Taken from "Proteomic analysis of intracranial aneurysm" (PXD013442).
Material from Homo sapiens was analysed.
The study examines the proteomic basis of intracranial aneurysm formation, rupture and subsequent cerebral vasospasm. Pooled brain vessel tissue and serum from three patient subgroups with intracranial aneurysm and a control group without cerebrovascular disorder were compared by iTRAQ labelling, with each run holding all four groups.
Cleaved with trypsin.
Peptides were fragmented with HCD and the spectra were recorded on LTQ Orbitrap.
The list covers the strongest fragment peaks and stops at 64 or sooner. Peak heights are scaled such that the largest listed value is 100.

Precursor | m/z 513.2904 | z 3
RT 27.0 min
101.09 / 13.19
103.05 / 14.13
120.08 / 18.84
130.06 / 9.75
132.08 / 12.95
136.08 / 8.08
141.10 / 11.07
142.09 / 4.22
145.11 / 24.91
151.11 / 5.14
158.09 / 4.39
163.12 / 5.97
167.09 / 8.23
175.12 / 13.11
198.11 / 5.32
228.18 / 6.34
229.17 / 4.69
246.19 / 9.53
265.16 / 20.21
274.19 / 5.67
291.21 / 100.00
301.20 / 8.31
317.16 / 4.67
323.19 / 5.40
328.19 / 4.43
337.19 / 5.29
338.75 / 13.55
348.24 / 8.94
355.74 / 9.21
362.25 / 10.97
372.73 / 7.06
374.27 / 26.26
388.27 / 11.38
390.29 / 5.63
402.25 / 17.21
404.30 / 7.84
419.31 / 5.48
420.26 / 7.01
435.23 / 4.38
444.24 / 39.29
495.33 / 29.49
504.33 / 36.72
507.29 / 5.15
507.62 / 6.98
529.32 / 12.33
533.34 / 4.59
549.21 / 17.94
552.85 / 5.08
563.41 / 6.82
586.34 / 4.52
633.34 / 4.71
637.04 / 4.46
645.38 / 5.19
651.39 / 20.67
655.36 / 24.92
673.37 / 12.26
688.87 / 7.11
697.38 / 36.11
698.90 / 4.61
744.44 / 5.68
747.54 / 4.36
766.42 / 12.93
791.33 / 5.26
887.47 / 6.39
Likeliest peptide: [iTRAQ4plex]-C[Propionamide]DDLEALK[iTRAQ4plex]K[iTRAQ4plex]
P(correct): 60%
Measured neutral mass: 1536.849 Da
Peak labels:
m/z 291.21: y1
m/z 495.33: y6^2
m/z 374.27: y4^2
m/z 145.11: cleaved tag
m/z 549.21: b3
m/z 338.75: y3^2
m/z 507.62: p-NH3^3
m/z 563.41: y2
m/z 274.19: y1-NH3
m/z 791.33: b5
m/z 507.29: p-H2O^3
m/z 552.85: y7^2
m/z 747.54: y4